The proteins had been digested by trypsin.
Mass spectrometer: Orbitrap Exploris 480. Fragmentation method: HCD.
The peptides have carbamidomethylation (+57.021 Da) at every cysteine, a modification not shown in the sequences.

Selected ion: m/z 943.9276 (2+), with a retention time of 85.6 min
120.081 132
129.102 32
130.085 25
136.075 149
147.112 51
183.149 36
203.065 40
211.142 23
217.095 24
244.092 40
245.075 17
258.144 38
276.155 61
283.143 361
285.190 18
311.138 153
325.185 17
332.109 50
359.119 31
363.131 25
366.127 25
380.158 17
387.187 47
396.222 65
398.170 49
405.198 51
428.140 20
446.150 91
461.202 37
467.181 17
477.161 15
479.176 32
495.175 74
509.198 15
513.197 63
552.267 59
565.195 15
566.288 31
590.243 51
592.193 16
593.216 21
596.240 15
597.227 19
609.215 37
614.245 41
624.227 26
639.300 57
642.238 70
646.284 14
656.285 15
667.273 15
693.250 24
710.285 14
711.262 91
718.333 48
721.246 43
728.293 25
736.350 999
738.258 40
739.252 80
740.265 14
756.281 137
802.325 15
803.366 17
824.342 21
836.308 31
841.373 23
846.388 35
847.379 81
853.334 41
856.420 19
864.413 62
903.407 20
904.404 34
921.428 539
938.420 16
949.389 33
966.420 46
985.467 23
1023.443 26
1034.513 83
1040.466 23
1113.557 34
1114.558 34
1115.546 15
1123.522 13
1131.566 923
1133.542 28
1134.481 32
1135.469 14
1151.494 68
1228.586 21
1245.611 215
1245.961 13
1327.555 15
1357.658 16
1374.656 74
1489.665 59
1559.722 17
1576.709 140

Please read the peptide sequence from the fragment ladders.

Charge 2+ and m/z 943.9276 put the neutral mass of the precursor at 1885.841 Da.

y series, C-terminal end first, starting from the mass of water plus a proton (19.018):
y1 147.112: +128.094 = K
y2 276.155: +129.043 = E
y3 405.198: +129.043 = E
y4 552.267: +147.069 = F
y5 639.300: +87.033 = S
y6 736.350: +97.050 = P
y7 864.413: +128.063 = Q
y8 921.428: +57.015 = G
y9 1034.513: +113.085 = L/I
y10 1131.566: +97.053 = P
y11 1245.611: +114.045 = N
y12 1374.656: +129.045 = E
y13 1489.665: +115.009 = D
y14 1576.709: +87.044 = S
Going from the last y ion to the whole peptide (MH+): 310.14 = a gap that may be F + Y (this step gives no order)

Start at 1.007 (a proton) and follow the b series from the N-terminus:
b2 311.138: +310.131 = a gap that may be F + Y (this step gives no order)
b3 398.170: +87.032 = S
b4 513.197: +115.027 = D
b5 642.238: +129.041 = E
b6 756.281: +114.043 = N
b7 853.334: +97.053 = P
b8 966.420: +113.086 = L/I
b9 1023.443: +57.023 = G
b10 1151.494: +128.051 = Q

Putting the steps together: {310.131}SDENPLGQPSFEEK. This is not a full sequence. Any L could be I.

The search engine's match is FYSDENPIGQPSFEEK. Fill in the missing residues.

FY weighs 310.132, for the gap of 310.131.
Peptide mass: 1885.837 Da (calculated).

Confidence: secure, 99%
Peaks accounted for: 120.081 -> F immonium | 129.102 -> y1-H2O | 130.085 -> y1-NH3 | 136.075 -> Y immonium | 147.112 -> y1 | 183.149 -> int(PI-CO) | 203.065 -> int(SD) | 211.142 -> int(PI) | 244.092 -> int(EN) | 245.075 -> int(DE) | 258.144 -> y2-H2O | 276.155 -> y2 | 283.143 -> a2 | 311.138 -> b2 | 325.185 -> int(NPI) | 332.109 -> int(SDE) | 359.119 -> int(DEN) | 366.127 -> int(YSD) | 380.158 -> b3-H2O | 387.187 -> y3-H2O | 396.222 -> int(PIGQ) | 398.170 -> b3 | 405.198 -> y3 | 446.150 -> int(SDEN) | 461.202 -> int(PSFE) | 513.197 -> b4 | 552.267 -> y4 | 566.288 -> y10 2+ | 590.243 -> int(PSFEE) | 614.245 -> a5 | 624.227 -> b5-H2O | 639.300 -> y5 | 642.238 -> b5 | 718.333 -> y6-H2O | 736.350 -> y6 | 739.252 -> b6-NH3 | 756.281 -> b6 | 836.308 -> b7-NH3 | 847.379 -> y7-NH3 | 853.334 -> b7 | 864.413 -> y7 | 904.404 -> y8-NH3 | 921.428 -> y8 | 938.420 -> a8 | 949.389 -> b8-NH3 | 966.420 -> b8 | 1023.443 -> b9 | 1034.513 -> y9 | 1113.557 -> y10-H2O | 1114.558 -> y10-H2O isotope | 1131.566 -> y10 | 1134.481 -> b10-NH3 | 1151.494 -> b10 | 1228.586 -> y11-NH3 | 1245.611 -> y11 | 1374.656 -> y12 | 1489.665 -> y13 | 1576.709 -> y14